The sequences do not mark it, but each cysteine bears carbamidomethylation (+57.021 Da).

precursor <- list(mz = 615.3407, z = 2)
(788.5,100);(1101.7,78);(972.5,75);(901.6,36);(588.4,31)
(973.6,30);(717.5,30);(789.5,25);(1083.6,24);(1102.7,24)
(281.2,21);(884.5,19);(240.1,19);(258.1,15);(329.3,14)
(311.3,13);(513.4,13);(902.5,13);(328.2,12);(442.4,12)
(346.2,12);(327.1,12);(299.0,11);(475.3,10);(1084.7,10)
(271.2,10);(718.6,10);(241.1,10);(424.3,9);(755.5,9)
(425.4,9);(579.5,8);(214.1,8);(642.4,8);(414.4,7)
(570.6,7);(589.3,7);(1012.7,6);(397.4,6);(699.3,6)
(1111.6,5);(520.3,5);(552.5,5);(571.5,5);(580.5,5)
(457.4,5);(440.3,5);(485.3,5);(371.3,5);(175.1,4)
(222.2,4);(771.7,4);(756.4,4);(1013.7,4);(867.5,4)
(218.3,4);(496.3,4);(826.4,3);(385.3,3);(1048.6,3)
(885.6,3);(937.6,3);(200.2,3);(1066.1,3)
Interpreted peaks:
- y2 +AK, 218.3
- y3 +Q, 346.2
- y4 +E, 475.3
- y5 +L, 588.4
- y6 +E, 717.5
- y7 +A, 788.5
- y8 +I, 901.6
- y9 +A, 972.5
- y10 +E, 1101.7
- b2 +KE, 258.1
- b3 +A, 329.3
- b4 +I, 442.4
- b5 +A, 513.4
- b6 +E, 642.4
- b7 +L, 755.5
- b8 +E, 884.5
- b9 +Q, 1012.7
- b10 +A, 1083.6
- y2-18, 200.2
- y6-18, 699.3
- b2-18, 240.1
- b3-18, 311.3
- b4-18, 424.3
- b5-17, 496.3
- b8-17, 867.5
- a4, 414.4
- y5 iso1, 589.3
- y6 iso1, 718.6
- b7 iso1, 756.4
- y7 iso1, 789.5
- b8 iso1, 885.6
- y8 iso1, 902.5
- y9 iso1, 973.6
- b9 iso1, 1013.7
- b10 iso1, 1084.7
- y10 iso1, 1102.7
Candidates, best first:
- KEAIAELEQAK: confident, 99%
Formula: C53H92N14O19
Calculated mass: 1228.6663 Da
Intensity explained: 79%
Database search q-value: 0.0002
Taxon: Bacillus subtilis

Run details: The biological source of the sample is Bacillus subtilis subsp. subtilis str. 168. Sample details: strain: 168; material: cells; medium: LB; extract: anti-FLAG affinity pull-down, in-gel tryptic digest. Peptides were produced with trypsin as the protease. Acquisition was done on Q Exactive Plus. MS2 resolution: low (0.5 m/z tolerance).